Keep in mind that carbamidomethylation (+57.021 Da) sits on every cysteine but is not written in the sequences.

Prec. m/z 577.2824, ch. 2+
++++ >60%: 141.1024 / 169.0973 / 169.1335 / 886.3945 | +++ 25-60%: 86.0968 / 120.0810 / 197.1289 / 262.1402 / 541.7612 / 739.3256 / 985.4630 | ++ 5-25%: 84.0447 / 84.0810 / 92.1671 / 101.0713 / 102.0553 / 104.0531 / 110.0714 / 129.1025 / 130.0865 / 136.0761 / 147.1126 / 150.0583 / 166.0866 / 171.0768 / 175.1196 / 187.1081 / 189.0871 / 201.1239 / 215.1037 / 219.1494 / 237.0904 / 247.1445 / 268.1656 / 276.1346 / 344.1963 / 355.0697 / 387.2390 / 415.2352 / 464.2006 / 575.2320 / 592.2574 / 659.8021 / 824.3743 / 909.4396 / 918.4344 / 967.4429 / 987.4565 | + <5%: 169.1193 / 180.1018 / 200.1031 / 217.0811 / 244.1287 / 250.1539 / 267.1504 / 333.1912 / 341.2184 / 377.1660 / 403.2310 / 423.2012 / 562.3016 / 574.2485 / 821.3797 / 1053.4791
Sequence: APVFFQSDDK
Reliability: confident
PTMs: none; Chemical formula: C53H76N12O17; Calculated monoisotopic mass: 1152.5451 Da; Precursor mass error: +4.4 ppm; Share of listed intensity explained: 74%; Source protein: Microtubule-associated protein 2 (Map2, P20357); Position in protein: 340-349; Measured neutral mass: 1152.550 Da; Specificity: one end was not made by the enzyme; Order not shown by the fragments: none
Identified fragments:
m/z 84.0447: imm. Q-NH3
m/z 84.0810: imm. K-NH3
m/z 101.0713: imm. Q
m/z 120.0810: imm. F
m/z 129.1025: y1-H2O
m/z 130.0865: y1-NH3
m/z 141.1024: a2
m/z 147.1126: y1
m/z 169.0973: b2
m/z 169.1335: int. PV-CO
m/z 197.1289: int. PV
m/z 219.1494: int. VF-CO
m/z 244.1287: y2-H2O
m/z 247.1445: int. VF
m/z 250.1539: b3-H2O
m/z 262.1402: y2
m/z 268.1656: b3
m/z 276.1346: int. FQ
m/z 344.1963: int. PVF
m/z 377.1660: y3
m/z 387.2390: a4
m/z 415.2352: b4
m/z 423.2012: int. FFQ
m/z 464.2006: y4
m/z 541.7612: y9++
m/z 562.3016: b5
m/z 574.2485: y5-H2O
m/z 575.2320: y5-NH3
m/z 592.2574: y5
m/z 739.3256: y6
m/z 886.3945: y7
m/z 967.4429: y8-H2O
m/z 985.4630: y8

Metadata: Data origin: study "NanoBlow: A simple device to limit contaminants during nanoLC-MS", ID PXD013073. Species: Mus musculus. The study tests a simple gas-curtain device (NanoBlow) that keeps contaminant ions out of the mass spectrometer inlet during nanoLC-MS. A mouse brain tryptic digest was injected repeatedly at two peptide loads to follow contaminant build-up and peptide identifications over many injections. Recorded for this sample: material: brain tryptic digest; dose: 100 ng peptide injected. The digest was prepared with trypsin. How were the spectra acquired? On Q Exactive, using HCD.